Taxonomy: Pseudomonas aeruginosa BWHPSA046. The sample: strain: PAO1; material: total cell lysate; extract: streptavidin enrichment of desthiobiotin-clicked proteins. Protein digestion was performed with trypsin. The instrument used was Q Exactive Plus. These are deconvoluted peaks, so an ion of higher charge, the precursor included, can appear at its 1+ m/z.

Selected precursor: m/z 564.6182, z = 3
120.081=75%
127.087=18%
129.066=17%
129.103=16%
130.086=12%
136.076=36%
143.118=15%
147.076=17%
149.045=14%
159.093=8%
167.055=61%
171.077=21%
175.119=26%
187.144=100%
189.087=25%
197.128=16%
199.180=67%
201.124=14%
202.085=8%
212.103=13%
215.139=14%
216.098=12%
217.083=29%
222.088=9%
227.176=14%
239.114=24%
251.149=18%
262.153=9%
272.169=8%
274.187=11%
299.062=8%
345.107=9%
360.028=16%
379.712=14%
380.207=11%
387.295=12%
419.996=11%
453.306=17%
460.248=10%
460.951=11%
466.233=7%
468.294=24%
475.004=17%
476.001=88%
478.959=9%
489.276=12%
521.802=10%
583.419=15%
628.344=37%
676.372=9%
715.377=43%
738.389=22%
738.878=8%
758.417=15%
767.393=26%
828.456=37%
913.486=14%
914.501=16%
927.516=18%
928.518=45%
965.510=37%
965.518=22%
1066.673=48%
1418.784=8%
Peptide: TDFSYLHLSPAGEVR, near certain
Modifications: none
Theoretical neutral mass: 1690.8315 Da
Error: +0.8 ppm
Bond coverage: 8 of 14
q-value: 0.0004
Source protein: 2-oxoisovalerate dehydrogenase subunit alpha (bkdA1, Q9I1M2)
Protein positions: 22-36
Organism: Pseudomonas aeruginosa
Neutral mass: 1690.833 Da
Order not shown by the fragments: T1-D2, F3-L6, P10-A11, G12-E13
Annotation: {"immonium F": 120.081, "y7": 715.377, "y8": 828.456, "y6": 628.344, "immonium Y": 136.076, "b2": 217.083, "y1": 175.119, "a2": 189.087, "y9": 965.518, "y13++": 738.389, "y2": 274.187, "y4": 460.248}